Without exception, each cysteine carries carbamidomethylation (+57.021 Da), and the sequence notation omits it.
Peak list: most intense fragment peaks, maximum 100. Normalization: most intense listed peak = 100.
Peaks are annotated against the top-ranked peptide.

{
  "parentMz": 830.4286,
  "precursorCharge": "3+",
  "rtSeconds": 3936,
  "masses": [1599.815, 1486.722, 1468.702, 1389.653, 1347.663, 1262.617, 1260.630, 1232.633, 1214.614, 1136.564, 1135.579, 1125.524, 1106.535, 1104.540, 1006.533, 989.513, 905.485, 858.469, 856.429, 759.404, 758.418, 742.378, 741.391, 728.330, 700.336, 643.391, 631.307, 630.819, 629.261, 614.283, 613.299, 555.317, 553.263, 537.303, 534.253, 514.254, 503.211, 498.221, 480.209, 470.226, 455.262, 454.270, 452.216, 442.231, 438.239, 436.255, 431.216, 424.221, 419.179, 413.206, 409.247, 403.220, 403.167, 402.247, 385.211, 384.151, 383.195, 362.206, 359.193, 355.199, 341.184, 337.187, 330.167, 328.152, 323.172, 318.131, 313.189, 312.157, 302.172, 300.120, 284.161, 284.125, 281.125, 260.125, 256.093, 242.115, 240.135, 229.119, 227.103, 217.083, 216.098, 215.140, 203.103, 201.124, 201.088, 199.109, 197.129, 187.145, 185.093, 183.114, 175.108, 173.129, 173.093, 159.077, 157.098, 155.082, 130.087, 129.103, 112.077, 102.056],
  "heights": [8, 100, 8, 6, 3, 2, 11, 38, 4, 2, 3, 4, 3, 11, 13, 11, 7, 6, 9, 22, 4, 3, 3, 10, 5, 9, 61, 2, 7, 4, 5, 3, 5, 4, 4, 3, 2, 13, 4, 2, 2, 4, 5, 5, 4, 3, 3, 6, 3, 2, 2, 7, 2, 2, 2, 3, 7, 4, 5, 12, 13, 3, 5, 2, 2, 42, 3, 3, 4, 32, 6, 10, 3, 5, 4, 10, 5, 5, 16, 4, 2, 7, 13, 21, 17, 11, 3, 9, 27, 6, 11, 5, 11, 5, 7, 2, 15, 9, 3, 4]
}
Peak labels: 362.206 -> y(3), 534.253 -> y(5), 631.307 -> y(6), 759.404 -> y(7), 858.469 -> y(8), 989.513 -> y(9), 1104.540 -> y(10), 1260.630 -> y(12), 630.819 -> y(12)++, 1486.722 -> y(14), 1599.815 -> y(15), 203.103 -> b(2), 318.131 -> b(3), 431.216 -> b(4), 129.103 -> y(1)-H2O, 130.087 -> y(1)-NH3, 173.093 -> y(3)-NH3++, 613.299 -> y(6)-H2O, 614.283 -> y(6)-NH3, 741.391 -> y(7)-H2O, 742.378 -> y(7)-NH3, 1135.579 -> y(22)-NH3++, 185.093 -> b(2)-H2O, 300.120 -> b(3)-H2O, 413.206 -> b(4)-H2O, 514.254 -> b(5)-H2O, 175.108 -> a(2), 403.220 -> a(4), 155.082 -> internal PG, 157.098 -> internal GV, 159.077 -> internal TG, 173.129 -> internal TV-CO, 183.114 -> internal TV-H2O, 187.145 -> internal IT-CO, 197.129 -> internal IT-H2O, 199.109 -> internal PE-CO, 201.124 -> internal TV, 215.140 -> internal IT, 216.098 -> internal NT, 217.083 -> internal TD, 227.103 -> internal PE, 229.119 -> internal DI, 242.115 -> internal TGT-H2O, 260.125 -> internal TGT, 284.125 -> internal PEG, 284.161 -> internal TVT-H2O, 302.172 -> internal TVT, 312.157 -> internal TDI-H2O, 330.167 -> internal TDI, 359.193 -> internal TGTV, 383.195 -> internal PEGV, 384.151 -> internal PGDN, 403.167 -> internal GVDM, 498.221 -> internal PEGVD, 629.261 -> internal PEGVDM, 102.056 -> imm. E
Best match: TTDITGTVTLPEGVDMVKPGDNTK
Estimated probability: 90%
Molecular formula: C105H177N27O40S; Precursor error: +11.0 ppm; Matched intensity: 71%; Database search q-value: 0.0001; From protein: Elongation factor Tu (tuf, A0AA87NW34); Location: 336-359; Measured neutral mass: 2488.264 Da; Order not fixed by the main ion series: T5-T9, P11-E12, G13-V14, G20-D21, N22-K24

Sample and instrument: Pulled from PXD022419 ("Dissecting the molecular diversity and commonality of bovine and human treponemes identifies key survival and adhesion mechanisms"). Experimental condition: organism: Treponema sp. T19; material: cell pellet. For digestion, trypsin was used. The spectra were recorded on Q Exactive.